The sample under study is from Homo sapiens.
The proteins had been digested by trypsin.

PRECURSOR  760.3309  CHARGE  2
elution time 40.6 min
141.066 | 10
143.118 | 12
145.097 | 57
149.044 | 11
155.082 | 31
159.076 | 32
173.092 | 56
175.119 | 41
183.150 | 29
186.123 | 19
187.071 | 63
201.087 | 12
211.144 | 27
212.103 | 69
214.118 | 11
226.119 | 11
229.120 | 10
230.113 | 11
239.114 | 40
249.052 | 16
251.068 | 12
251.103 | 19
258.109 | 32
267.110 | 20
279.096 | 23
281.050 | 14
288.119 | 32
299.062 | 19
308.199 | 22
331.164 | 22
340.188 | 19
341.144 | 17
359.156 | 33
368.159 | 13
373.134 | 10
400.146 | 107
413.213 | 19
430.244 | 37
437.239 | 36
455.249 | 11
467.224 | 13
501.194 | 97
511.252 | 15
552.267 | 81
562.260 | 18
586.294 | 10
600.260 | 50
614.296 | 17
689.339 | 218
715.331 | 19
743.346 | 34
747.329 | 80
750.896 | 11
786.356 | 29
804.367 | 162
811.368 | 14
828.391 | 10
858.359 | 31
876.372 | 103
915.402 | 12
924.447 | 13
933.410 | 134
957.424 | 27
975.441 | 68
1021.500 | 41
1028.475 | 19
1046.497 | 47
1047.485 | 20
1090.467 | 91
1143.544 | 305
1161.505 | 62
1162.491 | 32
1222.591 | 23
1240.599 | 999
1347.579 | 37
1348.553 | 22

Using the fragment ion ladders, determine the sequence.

At charge 2+, a precursor m/z of 760.3309 gives a neutral mass of 1518.647 Da.

The y series is read from the C-terminus and starts from water plus a proton (19.018):
y? 400.146: +381.128 = an open gap
y? 501.194: +101.048 = T
y? 600.260: +99.066 = V
y? 747.329: +147.069 = F
y? 876.372: +129.043 = E
y? 975.441: +99.069 = V
y? 1090.467: +115.026 = D
y? 1161.505: +71.038 = A
y? 1347.579: +186.074 = a gap consistent with W, or A + D, or E + G
From the last y ion to the intact peptide (MH+): 172.08 = a gap consistent with A + T

b ions, from the N-terminus, starting at a proton (1.007):
b2 173.092: +172.085 = a gap consistent with A + T
b3 230.113: +57.021 = G
b4 359.156: +129.043 = E

Sequence with mass gaps: [172.085 Da]GEADVEFVT[381.128 Da].

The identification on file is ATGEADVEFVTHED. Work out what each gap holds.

172.085 Da is AT, whose residues add up to 172.085.
381.128 Da is HED, whose residues add up to 381.128.
Total: 1518.647 Da calculated, 1518.647 Da from the precursor.

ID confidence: high
Ions assigned: [(400.146, "y3"), (876.372, "y7"), (501.194, "y4"), (1090.467, "y9"), (747.329, "y6"), (212.103, "b3-H2O"), (975.441, "y8"), (1161.505, "y10"), (145.097, "a2"), (173.092, "b2"), (600.260, "y5"), (1347.579, "y12"), (359.156, "b4"), (258.109, "GEA internal"), (288.119, "TGE internal"), (858.359, "y7-H2O"), (155.082, "b2-H2O"), (957.424, "y8-H2O"), (341.144, "b4-H2O"), (467.224, "VTHE internal"), (230.113, "b3"), (373.134, "GEAD internal")]